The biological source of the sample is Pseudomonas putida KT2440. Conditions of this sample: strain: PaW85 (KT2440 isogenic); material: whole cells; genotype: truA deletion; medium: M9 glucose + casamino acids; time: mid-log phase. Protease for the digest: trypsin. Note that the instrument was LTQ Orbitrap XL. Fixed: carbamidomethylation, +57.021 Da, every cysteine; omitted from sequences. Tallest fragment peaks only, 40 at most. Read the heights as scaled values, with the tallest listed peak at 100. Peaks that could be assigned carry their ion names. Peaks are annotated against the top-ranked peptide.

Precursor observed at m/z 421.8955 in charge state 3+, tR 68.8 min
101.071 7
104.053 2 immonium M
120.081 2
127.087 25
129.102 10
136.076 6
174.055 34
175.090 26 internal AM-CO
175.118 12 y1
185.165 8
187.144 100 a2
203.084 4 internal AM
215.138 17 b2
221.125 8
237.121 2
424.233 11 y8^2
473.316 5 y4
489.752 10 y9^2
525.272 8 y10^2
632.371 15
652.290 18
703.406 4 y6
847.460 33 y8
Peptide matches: {"TIAMGSTEGLKR": "99%"}
Monoisotopic mass: 1262.6653 Da | Source protein: ATP synthase subunit beta (atpD, Q88BX4) | Location: 52-63